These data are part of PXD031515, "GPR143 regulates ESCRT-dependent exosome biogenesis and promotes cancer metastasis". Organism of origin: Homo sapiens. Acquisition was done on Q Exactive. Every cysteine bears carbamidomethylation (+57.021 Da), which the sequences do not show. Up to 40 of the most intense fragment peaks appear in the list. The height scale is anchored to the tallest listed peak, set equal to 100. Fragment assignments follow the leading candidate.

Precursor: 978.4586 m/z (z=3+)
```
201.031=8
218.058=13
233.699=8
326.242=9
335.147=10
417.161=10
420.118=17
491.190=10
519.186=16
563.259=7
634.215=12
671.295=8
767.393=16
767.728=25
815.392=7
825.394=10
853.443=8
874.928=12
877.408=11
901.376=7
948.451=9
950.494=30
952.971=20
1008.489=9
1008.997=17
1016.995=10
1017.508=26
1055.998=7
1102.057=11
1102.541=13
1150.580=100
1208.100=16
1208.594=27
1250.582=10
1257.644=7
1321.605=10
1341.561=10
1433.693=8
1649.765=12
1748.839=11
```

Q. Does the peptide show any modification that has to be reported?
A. Negative.

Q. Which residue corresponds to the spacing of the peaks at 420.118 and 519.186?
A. The interval measures 99.068 and matches valine (V), residue mass 99.068.

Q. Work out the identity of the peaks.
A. y2 +CR at 335.15, y4 +VE at 563.26, y7 +GEK at 877.41, y8 +A at 948.45, y13 at 1433.69, y15 +TD at 1649.77, y15++ at 825.39, y16 +V at 1748.84, y16++ at 874.93, y18++ +GV at 952.97, y19++ +Q at 1017.00, y21++ +GI at 1102.06, y22++ +P at 1150.58, y23++ +D at 1208.10, y24++ +V at 1257.64, b2 +GC at 218.06, b4 +SD at 420.12, b5 +V at 519.19, b6 +D at 634.22, b9 +PGI at 901.38, y19-NH3++ at 1008.49, a5 at 491.19, SDVD internal at 417.16, y19-NH3++ iso1 at 1009.00, y21++ iso1 at 1102.54, y23++ iso1 at 1208.59

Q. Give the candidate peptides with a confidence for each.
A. GCSDVDPGIQGVVTDLAVSDAGEKVECR 99%

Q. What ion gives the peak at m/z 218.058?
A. You are looking at b2 at m/z 218.058, which corresponds to the first 2 residues (GC), charge 1+.

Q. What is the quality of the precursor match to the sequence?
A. The calculated m/z equals 978.4587; accordingly, the error equals -0.1 ppm.

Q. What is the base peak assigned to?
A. Ion y22++ is the peak at m/z 1150.580: the last 22 residues (PGIQGVVTDLAVSDAGEKVECR), charge 2+.

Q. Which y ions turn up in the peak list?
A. y2, y4, y7, y8, y13, y15, y16, y18, y19, y21, y22, y23 and y24.